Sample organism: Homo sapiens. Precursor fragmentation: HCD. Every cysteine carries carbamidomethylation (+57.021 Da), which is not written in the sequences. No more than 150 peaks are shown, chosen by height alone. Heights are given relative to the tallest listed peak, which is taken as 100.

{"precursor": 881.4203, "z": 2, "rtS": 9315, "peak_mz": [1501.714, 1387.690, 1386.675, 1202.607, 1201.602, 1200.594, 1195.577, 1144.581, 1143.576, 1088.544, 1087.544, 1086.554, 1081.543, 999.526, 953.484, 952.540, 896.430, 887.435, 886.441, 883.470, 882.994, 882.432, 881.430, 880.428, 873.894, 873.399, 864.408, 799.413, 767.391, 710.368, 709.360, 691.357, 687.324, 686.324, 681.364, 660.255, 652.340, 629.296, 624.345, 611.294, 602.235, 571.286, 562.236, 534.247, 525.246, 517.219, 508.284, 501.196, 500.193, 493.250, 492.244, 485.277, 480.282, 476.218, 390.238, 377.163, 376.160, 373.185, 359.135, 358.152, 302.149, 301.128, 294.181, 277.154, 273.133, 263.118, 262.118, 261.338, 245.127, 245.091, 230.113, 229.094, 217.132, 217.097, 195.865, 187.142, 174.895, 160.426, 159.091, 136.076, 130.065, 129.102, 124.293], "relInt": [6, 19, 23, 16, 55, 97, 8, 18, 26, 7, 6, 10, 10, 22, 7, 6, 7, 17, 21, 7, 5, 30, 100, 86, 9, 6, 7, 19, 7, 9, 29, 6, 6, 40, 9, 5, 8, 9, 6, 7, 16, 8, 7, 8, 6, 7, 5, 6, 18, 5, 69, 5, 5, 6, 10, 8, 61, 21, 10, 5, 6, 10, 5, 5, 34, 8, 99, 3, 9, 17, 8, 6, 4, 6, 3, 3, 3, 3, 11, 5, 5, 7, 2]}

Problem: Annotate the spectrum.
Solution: {"262.118": "b2+", "1200.594": "y13+", "492.244": "y5+", "376.160": "b3+", "1201.602": "y13+ isotope", "686.324": "y7+", "273.133": "internal NW-CO", "1143.576": "y12+", "1386.675": "y14+", "999.526": "y10+", "373.185": "internal PFGA", "886.441": "y9+", "799.413": "y8+", "1144.581": "y12+ isotope", "245.091": "b2-NH3+", "602.235": "b5-NH3+", "1202.607": "y13+ 2nd isotope", "159.091": "imm. W", "1086.554": "y11+", "301.128": "internal NW", "359.135": "b3-NH3+", "245.127": "internal PF", "629.296": "y6+", "534.247": "a4+", "230.113": "y3-H2O+", "263.118": "b2+ isotope", "377.163": "b3+ isotope", "562.236": "b4+", "611.294": "y6-H2O+", "302.149": "internal PFG", "687.324": "y7+ isotope", "229.094": "internal NN", "493.250": "y5+ isotope", "358.152": "b3-H2O+", "217.132": "internal PF-CO"}

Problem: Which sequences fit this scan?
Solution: FNNWGGSLSLGHPFGAT
Match probability: 0.99
Not ruled out: none

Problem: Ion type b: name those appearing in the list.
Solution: b2, b3 and b4.